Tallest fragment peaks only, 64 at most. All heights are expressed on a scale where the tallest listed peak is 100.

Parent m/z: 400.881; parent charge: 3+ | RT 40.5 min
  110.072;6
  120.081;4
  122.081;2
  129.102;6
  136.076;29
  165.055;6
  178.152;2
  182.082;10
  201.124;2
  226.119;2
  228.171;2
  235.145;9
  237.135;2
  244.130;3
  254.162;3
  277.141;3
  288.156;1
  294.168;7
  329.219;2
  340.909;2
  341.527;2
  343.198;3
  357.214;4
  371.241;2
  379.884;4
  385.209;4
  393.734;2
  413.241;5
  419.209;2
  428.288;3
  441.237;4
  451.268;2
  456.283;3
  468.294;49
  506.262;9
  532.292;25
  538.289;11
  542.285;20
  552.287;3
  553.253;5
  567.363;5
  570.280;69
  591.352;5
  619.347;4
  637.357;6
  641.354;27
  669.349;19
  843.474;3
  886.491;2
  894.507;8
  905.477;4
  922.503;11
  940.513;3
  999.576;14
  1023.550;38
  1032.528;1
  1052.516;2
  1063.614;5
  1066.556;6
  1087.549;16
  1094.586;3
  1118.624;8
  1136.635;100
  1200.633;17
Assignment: HRFEVPRM[Oxidation]L
Conf.: 0.99
Chemical formula: C53H85N17O13S
Calculated monoisotopic mass: 1199.6233 Da
Share of listed intensity explained: 48%
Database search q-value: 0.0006
Species: Homo sapiens
Measured neutral mass: 1199.621 Da
Residues whose order the peaks leave open: H1-R2, P6-R7, M8-L9
Labelled peaks:
110.072  imm(H)
120.081  imm(F)
277.141  b2-NH3
294.168  b2
371.241  y3-CH4SO
413.241  a3
441.237  b3
468.294  y4-CH4SO
532.292  y4
542.285  a4
553.253  b4-NH3
567.363  y5-CH4SO
570.280  b4
641.354  a5
669.349  b5
843.474  y7-CH4SO
894.507  a7
905.477  b7-NH3
922.503  b7
999.576  y8-CH4SO
1052.516  b8-NH3
1200.633  parent

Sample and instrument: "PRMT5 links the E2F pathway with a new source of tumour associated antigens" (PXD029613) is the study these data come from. Taxonomy: Homo sapiens. The sample: strain: HCT116; material: colon cancer cells. Sample preparation did not include digestion with a protease. MS used: Orbitrap Fusion Lumos.